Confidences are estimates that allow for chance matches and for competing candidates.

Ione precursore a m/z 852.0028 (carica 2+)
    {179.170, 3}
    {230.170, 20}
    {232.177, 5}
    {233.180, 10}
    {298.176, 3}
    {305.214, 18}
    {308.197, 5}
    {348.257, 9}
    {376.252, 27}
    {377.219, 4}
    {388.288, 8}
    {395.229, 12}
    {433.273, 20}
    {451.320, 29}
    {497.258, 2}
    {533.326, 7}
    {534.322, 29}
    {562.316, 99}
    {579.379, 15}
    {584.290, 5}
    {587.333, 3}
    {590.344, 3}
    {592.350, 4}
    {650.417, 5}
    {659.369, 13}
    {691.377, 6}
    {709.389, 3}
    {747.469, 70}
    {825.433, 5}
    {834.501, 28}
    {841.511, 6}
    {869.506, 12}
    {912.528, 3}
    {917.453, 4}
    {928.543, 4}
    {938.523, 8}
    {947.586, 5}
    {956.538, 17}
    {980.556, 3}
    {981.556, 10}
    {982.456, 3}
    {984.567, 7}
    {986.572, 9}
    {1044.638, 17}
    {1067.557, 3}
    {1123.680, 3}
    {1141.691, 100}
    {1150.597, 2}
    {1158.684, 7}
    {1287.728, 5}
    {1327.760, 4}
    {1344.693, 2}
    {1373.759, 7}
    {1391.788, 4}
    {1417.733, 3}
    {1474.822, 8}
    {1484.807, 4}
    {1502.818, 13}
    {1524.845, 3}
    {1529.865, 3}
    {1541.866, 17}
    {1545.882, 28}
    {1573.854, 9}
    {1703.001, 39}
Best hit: [TMTpro]-AGEPPLSPAQK[TMTpro] (0.99)
Precursor error: -0.0 ppm
Intensity explained: 71%
Backbone bonds with an ion: 10 of 10
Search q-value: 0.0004
Protein: Microtubule-associated protein (MAP4, A0A9F5IVT9)
Measured neutral mass: 1701.991 Da
Peaks accounted for: 298.176 -> PLS internal, 305.214 -> intact tag, 308.197 -> PPL internal, 348.257 -> a1, 376.252 -> b1, 395.229 -> PPLS internal, 433.273 -> b2, 451.320 -> y1, 534.322 -> a3, 562.316 -> b3, 579.379 -> y2, 650.417 -> y3, 659.369 -> b4, 747.469 -> y4, 834.501 -> y5, 841.511 -> a6, 869.506 -> b6, 928.543 -> a7, 938.523 -> b7-H2O, 947.586 -> y6, 956.538 -> b7, 1044.638 -> y7, 1123.680 -> y8-H2O, 1141.691 -> y8, 1327.760 -> y10, 1703.001 -> prec

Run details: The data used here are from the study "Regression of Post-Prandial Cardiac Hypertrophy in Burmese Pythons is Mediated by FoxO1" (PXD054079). Biological source: Python bivittatus. Experimental condition: material: heart ventricle tissue; mixed: pooled feeding timepoints (TMT multiplex). Protein digestion was performed with trypsin. Run on Q Exactive HF-X. Note that fragments of known charge are reported as if singly charged.